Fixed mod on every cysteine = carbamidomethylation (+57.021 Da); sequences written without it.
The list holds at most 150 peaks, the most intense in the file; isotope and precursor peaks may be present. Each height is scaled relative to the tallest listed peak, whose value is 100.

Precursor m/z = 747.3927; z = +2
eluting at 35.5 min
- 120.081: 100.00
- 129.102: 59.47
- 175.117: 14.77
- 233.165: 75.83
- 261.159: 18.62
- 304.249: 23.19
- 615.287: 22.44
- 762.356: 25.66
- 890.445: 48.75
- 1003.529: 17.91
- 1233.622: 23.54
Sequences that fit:
1) FLETLKFGYGYR (confidence 0.99)
Modifications: none | Chemical formula: C73H104N16O18 | Monoisotopic mass: 1492.7715 Da | Share of listed intensity explained: 81% | Backbone bonds with an ion: 6 of 11 | Stretches of unproven order: F1-L2, E3-T4, G8-Y11
Peaks accounted for: 175.117 y1; 615.287 y5; 762.356 y6; 890.445 y7; 1003.529 y8; 1233.622 y10; 261.159 b2; 233.165 a2; 120.081 imm F

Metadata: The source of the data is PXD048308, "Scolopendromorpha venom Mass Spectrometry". About 5 ug whole venom digested with an all-in-one trypsin kit, spiked with digested E. coli standard proteins; nanoLC C18 60 min gradient, Q Exactive HF data-dependent top-20 HCD, positive mode. The sample: organism: Hemiscolopendra marginata; material: whole venom; extract: tryptic digest with spiked E. coli protein standards. Protein cleavage by trypsin. Analysis was carried out on Q Exactive HF.